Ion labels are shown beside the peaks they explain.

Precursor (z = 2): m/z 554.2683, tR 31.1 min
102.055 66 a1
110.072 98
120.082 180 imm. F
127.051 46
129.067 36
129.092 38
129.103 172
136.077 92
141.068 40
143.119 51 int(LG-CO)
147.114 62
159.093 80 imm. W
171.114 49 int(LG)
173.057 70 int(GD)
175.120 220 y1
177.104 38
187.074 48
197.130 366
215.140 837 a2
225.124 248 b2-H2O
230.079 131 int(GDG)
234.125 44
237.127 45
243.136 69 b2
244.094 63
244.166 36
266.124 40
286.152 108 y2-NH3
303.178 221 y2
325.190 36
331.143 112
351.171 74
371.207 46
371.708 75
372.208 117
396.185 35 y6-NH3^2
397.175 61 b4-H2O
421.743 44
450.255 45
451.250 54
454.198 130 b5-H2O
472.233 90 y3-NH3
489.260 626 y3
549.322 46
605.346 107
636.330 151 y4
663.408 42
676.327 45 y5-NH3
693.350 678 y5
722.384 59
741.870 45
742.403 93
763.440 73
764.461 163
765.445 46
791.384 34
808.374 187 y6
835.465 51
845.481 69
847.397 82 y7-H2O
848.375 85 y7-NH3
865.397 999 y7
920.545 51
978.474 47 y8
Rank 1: ELGDGFWQR [99%]
Modified residues: none | Calculated monoisotopic mass: 1106.5145 Da | Precursor error: +6.8 ppm | Source protein: Phosphohydrolase (C3Y92_13850, A0A4P6HNB1) | Residues: 115-123 | Measured neutral mass: 1106.522 Da | Stretches of unproven order: none

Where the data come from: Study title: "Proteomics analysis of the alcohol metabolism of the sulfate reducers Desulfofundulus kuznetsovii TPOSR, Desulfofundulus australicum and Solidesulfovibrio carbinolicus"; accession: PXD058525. Mid-exponential cells pelleted, sonicated, reduced (DTT), urea-denatured, acrylamide-alkylated, protein aggregation capture on magnetic beads, on-bead trypsin digestion, C8 cleanup; label-free nLC-MS/MS on Orbitrap Exploris 480. Recorded for this sample: material: cells; genotype: wild type; treatment: electron donor: methanol; dose: 20 mM; medium: sulfate basal medium with cobalt and vitamin B12; time: mid-exponential phase. enzyme=trypsin. Instrument: Orbitrap Exploris 480 (fragmentation by HCD).